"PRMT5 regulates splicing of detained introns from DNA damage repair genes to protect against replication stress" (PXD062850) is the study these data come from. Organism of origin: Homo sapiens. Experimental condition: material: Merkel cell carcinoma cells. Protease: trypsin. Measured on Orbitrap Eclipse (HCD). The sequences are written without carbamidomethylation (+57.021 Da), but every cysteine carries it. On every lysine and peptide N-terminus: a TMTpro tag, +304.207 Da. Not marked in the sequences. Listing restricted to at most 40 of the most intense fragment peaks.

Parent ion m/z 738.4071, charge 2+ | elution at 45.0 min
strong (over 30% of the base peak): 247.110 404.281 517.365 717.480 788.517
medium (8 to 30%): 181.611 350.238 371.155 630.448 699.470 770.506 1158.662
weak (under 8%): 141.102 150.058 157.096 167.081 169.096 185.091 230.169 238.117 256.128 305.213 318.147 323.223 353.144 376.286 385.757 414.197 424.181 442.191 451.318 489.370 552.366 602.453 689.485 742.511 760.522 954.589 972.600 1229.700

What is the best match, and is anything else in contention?
VIISAPSADAPM, 99%

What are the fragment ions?
150.058 -> y1; 247.110 -> y2; 318.147 -> y3; 404.281 -> b1; 517.365 -> b2; 630.448 -> b3; 717.480 -> b4; 788.517 -> b5; 972.600 -> b7; 1158.662 -> b9; 1229.700 -> b10; 699.470 -> b4-H2O; 770.506 -> b5-H2O; 954.589 -> b7-H2O; 376.286 -> a1; 489.370 -> a2; 602.453 -> a3; 689.485 -> a4; 760.522 -> a5; 141.102 -> internal AP-CO; 157.096 -> internal PS-CO; 167.081 -> internal PS-H2O; 169.096 -> internal AP; 185.091 -> internal PS; 238.117 -> internal SAP-H2O; 256.128 -> internal SAP; 371.155 -> internal PSAD; 442.191 -> internal PSADA; 305.213 -> cleaved tag

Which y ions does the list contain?
y1, y2 and y3.

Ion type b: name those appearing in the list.
b1, b2, b3, b4, b5, b7, b9 and b10.

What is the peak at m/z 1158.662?
m/z 1158.662 represents b9, namely the first 9 residues (VIISAPSAD), charge 1+.